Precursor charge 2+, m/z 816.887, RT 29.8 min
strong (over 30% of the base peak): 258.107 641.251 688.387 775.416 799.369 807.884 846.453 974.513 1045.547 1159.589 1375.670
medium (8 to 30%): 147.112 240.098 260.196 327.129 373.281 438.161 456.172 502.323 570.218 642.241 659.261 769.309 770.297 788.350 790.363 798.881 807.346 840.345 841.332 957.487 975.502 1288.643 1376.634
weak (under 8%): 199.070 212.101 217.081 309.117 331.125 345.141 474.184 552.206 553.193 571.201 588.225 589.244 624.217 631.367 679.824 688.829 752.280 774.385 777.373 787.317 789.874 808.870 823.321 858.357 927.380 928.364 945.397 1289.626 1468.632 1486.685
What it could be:
* EQSENAQASGEELLK: very strong, 99%
Chemical formula: C66H109N19O29
Monoisotopic mass: 1631.7639 Da
Intensity explained: 81%
Measured neutral mass: 1631.759 Da
Stretches of unproven order: E1-Q2
Fragment annotation:
y1 +K: 147.112
y2 +L: 260.196
y3 +L: 373.281
y4 +E: 502.323
y5 +E: 631.367
y6 +G: 688.387
y7 +S: 775.416
y8 +A: 846.453
y9 +Q: 974.513
y10 +A: 1045.547
y11 +N: 1159.589
y12 +E: 1288.643
y13 +S: 1375.670
b2 +EQ: 258.107
b3 +S: 345.141
b4 +E: 474.184
b5 +N: 588.225
b6 +A: 659.261
b7 +Q: 787.317
b8 +A: 858.357
b9 +S: 945.397
y9-NH3: 957.487
y13-NH3++: 679.824
b2-H2O: 240.098
b3-H2O: 327.129
b4-H2O: 456.172
b5-H2O: 570.218
b5-NH3: 571.201
b6-H2O: 641.251
b6-NH3: 642.241
b7-H2O: 769.309
b7-NH3: 770.297
b8-H2O: 840.345
b8-NH3: 841.332
b9-H2O: 927.380
b9-NH3: 928.364
b14-H2O: 1468.632
prec-H2O++: 807.884
int SE-H2O: 199.070
int SE: 217.081
int SEN: 331.125

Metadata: Sample details: run type: standard. Fragmented by HCD. No biological sample was used; the peptides were synthesised.